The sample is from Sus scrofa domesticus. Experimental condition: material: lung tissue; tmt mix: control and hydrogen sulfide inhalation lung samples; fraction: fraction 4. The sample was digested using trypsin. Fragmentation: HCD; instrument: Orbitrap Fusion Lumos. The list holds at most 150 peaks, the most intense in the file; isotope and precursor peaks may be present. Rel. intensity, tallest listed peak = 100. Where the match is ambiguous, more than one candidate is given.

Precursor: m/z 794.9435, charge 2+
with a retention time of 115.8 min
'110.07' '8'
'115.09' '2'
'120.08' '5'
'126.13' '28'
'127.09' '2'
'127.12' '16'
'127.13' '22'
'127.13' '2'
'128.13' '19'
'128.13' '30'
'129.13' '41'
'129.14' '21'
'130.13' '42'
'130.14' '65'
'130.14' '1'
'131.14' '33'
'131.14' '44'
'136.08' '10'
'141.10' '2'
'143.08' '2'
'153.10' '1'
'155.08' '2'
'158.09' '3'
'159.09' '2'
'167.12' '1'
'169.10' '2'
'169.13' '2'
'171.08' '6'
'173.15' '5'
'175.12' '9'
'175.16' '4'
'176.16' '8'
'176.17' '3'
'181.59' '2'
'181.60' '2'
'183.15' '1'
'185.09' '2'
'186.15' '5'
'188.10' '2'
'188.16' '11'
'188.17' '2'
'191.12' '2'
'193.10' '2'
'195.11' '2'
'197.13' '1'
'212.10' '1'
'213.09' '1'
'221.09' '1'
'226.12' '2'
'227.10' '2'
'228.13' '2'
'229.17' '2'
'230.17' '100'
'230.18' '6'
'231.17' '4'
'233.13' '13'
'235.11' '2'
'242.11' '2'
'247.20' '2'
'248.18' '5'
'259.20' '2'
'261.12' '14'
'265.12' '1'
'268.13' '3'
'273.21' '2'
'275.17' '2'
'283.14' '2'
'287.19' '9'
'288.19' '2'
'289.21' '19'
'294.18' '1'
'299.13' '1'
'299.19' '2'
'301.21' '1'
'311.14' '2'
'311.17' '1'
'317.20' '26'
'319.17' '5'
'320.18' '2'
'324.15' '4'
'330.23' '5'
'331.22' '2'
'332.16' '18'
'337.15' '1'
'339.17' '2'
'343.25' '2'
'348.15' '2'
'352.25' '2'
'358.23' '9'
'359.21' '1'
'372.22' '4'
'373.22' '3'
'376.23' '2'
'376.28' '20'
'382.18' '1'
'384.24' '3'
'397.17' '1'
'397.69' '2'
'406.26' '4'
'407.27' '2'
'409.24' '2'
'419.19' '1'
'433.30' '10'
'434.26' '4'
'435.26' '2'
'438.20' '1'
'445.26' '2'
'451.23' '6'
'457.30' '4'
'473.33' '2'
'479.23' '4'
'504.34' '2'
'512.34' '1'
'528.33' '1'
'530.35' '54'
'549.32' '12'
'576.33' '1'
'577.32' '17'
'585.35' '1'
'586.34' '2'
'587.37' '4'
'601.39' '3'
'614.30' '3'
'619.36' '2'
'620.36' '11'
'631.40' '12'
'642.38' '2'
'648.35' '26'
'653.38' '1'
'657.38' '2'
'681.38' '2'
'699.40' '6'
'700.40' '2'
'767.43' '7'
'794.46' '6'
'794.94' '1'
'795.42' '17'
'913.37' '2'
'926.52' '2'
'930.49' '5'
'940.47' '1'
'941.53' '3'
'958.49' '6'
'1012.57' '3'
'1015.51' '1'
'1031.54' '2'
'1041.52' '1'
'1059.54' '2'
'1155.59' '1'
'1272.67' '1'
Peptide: (+229.16)-SPYAFYTPGK(+229.16)
Reliability: 0.99
Other possibilities: n/a
Mods: a TMT 6/10/11-plex tag on the N-terminus and a TMT 6/10/11-plex tag on K10; Mass error: +1.4 ppm; Backbone bonds with an ion: 7 of 9; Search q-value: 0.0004; Measured neutral mass: 1587.872 Da; Order not shown by the fragments: P2-Y3, F5-Y6
Peak identities:
* 376.28 = y1 +K(+229.16)
* 433.30 = y2 +G
* 530.35 = y3 +P
* 631.40 = y4 +T
* 941.53 = y6 +FY
* 1012.57 = y7 +A
* 1272.67 = y9 +PY
* 317.20 = b1 +(+229.16)-S
* 577.32 = b3 +PY
* 648.35 = b4 +A
* 958.49 = b6 +FY
* 1059.54 = b7 +T
* 512.34 = y3-H2O
* 940.47 = b6-H2O
* 1041.52 = b7-H2O
* 289.21 = a1
* 549.32 = a3
* 620.36 = a4
* 930.49 = a6
* 1031.54 = a7
* 794.94 = prec²⁺
* 332.16 = int(PYA)
* 382.18 = int(YAF)
* 419.19 = int(YTPG)
* 479.23 = int(PYAF)
* 120.08 = F immonium
* 136.08 = Y immonium
* 230.17 = cleaved tag
* 126.13 = tag reporter
* 127.12 = tag reporter
* 127.13 = tag reporter
* 127.13 = tag reporter
* 128.13 = tag reporter
* 128.13 = tag reporter
* 129.13 = tag reporter
* 129.14 = tag reporter
* 130.13 = tag reporter
* 130.14 = tag reporter
* 130.14 = tag reporter
* 131.14 = tag reporter
* 131.14 = tag reporter
* 231.17 = cleaved tag isotope